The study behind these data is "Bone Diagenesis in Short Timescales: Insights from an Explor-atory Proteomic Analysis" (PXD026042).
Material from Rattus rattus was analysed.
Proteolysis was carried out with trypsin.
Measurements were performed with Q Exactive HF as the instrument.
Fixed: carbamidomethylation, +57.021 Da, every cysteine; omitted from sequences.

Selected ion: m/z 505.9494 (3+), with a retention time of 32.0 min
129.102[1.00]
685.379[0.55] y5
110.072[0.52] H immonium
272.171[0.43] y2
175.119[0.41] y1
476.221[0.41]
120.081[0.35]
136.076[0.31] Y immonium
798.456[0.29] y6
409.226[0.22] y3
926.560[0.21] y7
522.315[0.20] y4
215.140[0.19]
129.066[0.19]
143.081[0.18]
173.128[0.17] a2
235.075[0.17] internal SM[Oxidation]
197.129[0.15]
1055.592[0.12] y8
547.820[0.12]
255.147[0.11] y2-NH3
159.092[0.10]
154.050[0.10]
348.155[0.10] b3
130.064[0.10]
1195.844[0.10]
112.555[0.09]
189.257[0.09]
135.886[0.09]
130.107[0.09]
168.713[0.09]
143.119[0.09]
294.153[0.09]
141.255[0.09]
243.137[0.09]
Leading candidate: ISM[Oxidation]LEKIYIHPR
Certainty: 0.99
Modified residues: oxidation on M3; Chemical formula: C69H114N18O18S; Error: -1.0 ppm; Matched intensity: 50%; Bonds covered: 9 of 11; Order not shown by the fragments: I1-M3